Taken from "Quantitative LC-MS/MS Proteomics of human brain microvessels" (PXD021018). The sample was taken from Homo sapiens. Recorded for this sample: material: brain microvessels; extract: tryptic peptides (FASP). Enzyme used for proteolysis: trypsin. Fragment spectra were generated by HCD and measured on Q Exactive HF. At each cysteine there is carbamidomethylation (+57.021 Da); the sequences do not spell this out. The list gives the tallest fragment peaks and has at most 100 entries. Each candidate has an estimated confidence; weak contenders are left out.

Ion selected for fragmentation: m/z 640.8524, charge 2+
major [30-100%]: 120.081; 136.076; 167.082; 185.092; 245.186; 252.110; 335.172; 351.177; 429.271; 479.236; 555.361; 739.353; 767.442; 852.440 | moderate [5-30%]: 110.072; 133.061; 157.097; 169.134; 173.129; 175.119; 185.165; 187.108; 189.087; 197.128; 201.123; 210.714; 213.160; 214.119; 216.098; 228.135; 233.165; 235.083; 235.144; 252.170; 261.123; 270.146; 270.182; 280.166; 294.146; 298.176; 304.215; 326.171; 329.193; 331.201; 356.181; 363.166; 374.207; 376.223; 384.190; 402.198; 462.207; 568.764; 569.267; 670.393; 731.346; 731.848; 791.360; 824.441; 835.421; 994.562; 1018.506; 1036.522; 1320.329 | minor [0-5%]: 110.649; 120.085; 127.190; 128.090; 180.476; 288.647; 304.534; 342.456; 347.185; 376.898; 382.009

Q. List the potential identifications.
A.
- NHVQPYIPSIL (confidence 99%)

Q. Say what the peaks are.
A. {"Imm-H": 110.07, "Imm-Y": 136.08, "b2-NH3": 235.08, "y2": 245.19, "b2": 252.11, "int. IPS-H2O": 280.17, "b5(2+)": 288.65, "int. IPS": 298.18, "b3": 351.18, "int. PYI": 374.21, "y4": 429.27, "b4-NH3": 462.21, "b4": 479.24, "b6": 739.35, "a7": 824.44, "b7": 852.44, "b9-H2O": 1018.51, "b9": 1036.52}

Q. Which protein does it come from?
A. Protein Niban 2 (NIBAN2, Q96TA1), residues 337 to 347.